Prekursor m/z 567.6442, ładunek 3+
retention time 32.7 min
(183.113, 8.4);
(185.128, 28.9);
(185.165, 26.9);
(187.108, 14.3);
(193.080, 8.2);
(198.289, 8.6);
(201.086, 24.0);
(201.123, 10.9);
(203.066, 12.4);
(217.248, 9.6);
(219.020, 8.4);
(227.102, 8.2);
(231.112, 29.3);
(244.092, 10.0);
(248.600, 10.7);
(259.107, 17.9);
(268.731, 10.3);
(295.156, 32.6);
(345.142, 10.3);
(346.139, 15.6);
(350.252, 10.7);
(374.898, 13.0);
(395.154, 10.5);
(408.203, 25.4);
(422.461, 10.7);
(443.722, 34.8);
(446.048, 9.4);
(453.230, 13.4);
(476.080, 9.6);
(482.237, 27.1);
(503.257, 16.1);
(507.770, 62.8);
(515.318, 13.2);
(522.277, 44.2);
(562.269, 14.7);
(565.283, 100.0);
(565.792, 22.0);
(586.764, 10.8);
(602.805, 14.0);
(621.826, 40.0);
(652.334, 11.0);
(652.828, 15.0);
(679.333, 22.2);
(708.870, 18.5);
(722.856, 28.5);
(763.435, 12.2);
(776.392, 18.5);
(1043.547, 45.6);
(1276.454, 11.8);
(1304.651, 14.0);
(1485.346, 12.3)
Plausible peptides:
  AIIVSSSPGLQTDEKR, probable
Chemical formula: C72H125N21O26 | Precursor error: +0.2 ppm | Bonds covered: 5 of 15 | Protein match: Putative 2-succinyl-6-hydroxy-2,4-cyclohexadiene-1-carboxylate synthase (menH, Q8KBE3) | Position in protein: 113-128 | Neutral mass: 1699.911 Da | Order taken from the database: A1-I2, I3-V4, P8-L10, Q11-R16
Annotated peaks: 1043.547 -> y9; 522.277 -> y9++; 185.128 -> b2; 565.792 -> y10++; 776.392 -> y6; 652.828 -> y12++; 1304.651 -> y12

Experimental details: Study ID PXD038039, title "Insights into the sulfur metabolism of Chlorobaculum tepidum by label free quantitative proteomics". The origin of the sample is Chlorobaculum tepidum TLS. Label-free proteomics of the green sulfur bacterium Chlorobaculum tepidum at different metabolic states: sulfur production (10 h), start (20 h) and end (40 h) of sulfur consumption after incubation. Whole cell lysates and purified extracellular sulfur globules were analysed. Peptides were generated by digestion with trypsin. Fragmentation method: HCD.